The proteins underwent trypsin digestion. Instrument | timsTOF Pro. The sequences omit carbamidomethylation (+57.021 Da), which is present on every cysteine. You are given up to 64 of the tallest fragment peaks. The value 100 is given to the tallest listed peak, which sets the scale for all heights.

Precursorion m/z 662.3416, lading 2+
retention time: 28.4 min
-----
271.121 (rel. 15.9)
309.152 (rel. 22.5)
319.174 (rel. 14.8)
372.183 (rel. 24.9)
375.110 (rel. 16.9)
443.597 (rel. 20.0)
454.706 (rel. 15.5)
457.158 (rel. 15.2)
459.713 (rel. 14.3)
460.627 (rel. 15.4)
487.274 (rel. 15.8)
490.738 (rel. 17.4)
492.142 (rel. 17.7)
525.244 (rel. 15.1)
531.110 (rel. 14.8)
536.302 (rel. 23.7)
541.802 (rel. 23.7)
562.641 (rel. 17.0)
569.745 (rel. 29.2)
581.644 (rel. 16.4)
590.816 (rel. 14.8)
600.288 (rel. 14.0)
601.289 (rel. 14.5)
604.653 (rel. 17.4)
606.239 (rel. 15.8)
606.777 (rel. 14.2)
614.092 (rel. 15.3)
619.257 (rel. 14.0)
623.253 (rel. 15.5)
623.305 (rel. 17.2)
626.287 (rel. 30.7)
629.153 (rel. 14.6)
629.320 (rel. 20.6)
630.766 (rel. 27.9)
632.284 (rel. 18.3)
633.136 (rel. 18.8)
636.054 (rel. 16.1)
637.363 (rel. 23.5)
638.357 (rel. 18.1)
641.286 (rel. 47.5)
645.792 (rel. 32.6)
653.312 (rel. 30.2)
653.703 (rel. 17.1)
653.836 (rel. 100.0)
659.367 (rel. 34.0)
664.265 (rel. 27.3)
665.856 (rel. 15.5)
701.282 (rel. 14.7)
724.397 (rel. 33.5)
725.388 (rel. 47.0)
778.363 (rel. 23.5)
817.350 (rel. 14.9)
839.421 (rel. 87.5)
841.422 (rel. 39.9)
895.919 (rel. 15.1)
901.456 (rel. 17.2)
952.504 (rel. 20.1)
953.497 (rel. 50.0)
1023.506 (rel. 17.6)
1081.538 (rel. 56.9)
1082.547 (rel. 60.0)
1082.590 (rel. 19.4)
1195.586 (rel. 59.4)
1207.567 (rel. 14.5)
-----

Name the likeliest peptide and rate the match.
{"KNEIDSTLTFR": "99%"}

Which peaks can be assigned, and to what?
372.183 -> b3; 600.288 -> b5; 637.363 -> y5; 653.836 -> precursor-17^2; 724.397 -> y6; 839.421 -> y7; 901.456 -> b8; 952.504 -> y8; 1081.538 -> y9; 1082.547 -> y9 M+1; 1195.586 -> y10

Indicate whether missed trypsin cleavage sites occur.
Count: 1. Location: after K1.